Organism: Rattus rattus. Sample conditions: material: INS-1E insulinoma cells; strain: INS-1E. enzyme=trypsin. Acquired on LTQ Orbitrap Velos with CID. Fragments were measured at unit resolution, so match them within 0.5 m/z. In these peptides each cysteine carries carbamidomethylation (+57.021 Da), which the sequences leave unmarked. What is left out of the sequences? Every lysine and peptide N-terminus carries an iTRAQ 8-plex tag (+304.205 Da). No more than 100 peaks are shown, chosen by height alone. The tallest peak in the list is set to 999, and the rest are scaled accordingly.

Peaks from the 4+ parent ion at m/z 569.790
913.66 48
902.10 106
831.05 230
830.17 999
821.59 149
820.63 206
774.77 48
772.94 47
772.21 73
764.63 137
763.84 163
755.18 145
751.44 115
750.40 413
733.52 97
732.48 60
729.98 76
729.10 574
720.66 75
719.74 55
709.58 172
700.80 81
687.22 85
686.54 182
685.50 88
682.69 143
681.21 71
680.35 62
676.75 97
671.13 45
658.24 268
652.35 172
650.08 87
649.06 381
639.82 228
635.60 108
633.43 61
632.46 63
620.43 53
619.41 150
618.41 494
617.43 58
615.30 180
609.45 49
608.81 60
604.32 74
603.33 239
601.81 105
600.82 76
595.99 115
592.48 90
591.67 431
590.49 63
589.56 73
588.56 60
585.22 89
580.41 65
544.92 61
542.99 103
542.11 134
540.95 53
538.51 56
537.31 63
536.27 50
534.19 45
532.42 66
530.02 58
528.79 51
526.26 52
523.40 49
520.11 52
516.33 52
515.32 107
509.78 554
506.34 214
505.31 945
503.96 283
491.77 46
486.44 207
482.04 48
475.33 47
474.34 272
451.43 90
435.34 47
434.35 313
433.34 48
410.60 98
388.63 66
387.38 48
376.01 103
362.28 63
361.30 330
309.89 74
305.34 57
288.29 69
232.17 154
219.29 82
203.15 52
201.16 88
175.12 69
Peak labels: y1 +R = 175.12; y2 +G = 232.17; y3 +E = 361.30; y4 +I = 474.34; y5 +E = 603.33; y6 +M[+15.9949] = 750.40; y8^2 +NK = 649.06; y9^2 +C = 729.10; y11^2 +N[+0.9840]S = 830.17; b1 +E = 434.35; b2 +A = 505.31; b3 +L = 618.41; b4 +N[+0.9840] = 733.52; b10^2 = 902.10; y12^3 or y7^2 = 591.67; y3 iso1 = 362.28; b1 iso1 = 435.34; y4 iso1 = 475.33; b2 iso1 = 506.34; y5 iso1 = 604.32; b3 iso1 = 619.41; y6 iso1 = 751.44
Plausible peptides: {"EALN[+0.9840]SCNKM[+15.9949]EIEGR": "tentative", "EALNSCN[+0.9840]KM[+15.9949]EIEGR": "doubtful"}
The fragments leave the site open.